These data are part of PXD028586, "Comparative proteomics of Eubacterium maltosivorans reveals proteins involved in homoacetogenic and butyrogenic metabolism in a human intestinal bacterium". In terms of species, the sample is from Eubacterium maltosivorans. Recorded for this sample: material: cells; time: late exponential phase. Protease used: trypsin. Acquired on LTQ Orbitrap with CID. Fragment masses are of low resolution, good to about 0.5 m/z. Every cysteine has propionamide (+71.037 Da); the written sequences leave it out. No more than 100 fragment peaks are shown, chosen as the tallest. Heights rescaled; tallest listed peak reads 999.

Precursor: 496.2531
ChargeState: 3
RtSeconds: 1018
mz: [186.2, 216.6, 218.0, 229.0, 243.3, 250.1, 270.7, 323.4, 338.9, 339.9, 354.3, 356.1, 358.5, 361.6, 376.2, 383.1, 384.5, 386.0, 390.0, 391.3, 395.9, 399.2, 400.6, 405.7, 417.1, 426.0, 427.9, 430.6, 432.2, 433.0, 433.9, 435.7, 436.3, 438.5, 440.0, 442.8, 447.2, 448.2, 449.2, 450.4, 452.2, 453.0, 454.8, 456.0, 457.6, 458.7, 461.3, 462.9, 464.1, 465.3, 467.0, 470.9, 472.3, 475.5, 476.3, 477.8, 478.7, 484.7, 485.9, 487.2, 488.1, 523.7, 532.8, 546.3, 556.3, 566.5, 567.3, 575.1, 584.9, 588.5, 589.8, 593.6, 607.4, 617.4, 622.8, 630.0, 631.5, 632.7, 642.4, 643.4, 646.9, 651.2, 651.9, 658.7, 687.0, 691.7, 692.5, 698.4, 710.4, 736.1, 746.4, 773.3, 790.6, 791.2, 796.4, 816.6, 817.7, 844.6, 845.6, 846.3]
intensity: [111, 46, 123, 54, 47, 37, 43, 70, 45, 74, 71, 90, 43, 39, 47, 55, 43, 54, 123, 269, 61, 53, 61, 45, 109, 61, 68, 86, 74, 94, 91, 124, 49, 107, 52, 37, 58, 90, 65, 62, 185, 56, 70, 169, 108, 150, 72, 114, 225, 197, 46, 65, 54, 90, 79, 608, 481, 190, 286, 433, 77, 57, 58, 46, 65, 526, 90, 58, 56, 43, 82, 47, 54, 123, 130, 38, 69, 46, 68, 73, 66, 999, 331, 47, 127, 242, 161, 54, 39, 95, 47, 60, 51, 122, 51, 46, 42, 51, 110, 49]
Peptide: NAGLEADKAAAEQAK
Estimated confidence: high, 99%
Modifications: none
Chemical formula: C61H103N19O24
Theoretical neutral mass: 1485.7423 Da
Share of listed intensity explained: 25%
Bonds covered: 9 of 14
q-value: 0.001
Taxon: Eubacterium maltosivorans
Fragment assignments: y4 = 475.5, y5 = 546.3, y6 = 617.4, y8 = 816.6, y11²⁺ = 566.5, y12²⁺ = 622.8, y13²⁺ = 651.2, y14²⁺ = 687.0, b2 = 186.2, b3 = 243.3, b4 = 356.1, b6 = 556.3, b9²⁺ = 435.7, b8-H2O²⁺ = 391.3